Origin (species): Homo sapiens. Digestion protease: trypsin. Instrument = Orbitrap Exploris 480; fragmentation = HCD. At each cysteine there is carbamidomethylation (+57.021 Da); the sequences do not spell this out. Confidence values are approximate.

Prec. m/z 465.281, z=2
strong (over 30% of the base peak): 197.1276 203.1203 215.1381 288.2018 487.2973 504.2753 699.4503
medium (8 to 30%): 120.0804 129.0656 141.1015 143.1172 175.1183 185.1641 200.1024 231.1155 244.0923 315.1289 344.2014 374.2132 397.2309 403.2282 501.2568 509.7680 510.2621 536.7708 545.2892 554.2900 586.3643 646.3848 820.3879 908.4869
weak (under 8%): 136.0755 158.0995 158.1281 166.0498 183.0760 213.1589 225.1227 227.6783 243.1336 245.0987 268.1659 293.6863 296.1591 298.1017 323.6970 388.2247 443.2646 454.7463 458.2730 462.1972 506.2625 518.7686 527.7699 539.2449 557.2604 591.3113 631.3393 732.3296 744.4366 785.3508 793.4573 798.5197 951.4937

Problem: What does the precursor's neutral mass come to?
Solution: Neutral mass: 928.547 Da; formula: (m/z − 1.00728) × 2.

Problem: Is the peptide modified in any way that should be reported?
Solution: Modifications to report: none.

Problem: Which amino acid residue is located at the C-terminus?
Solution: That is arginine (R).

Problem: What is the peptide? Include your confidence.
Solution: MVLVLGAAR (confidence 0.99)

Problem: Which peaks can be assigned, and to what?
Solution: y_1 175.1183, internal GAA 200.1024, a_2 203.1203, b_2 231.1155, y_6++ 293.6863, b_3 344.2014, y_4 374.2132, b_4 443.2646, y_5 487.2973, y_6 586.3643, y_7 699.4503, y_8 798.5197

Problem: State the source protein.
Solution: Mixed lineage kinase domain-like protein (MLKL, Q8NB16), residues 307 to 315.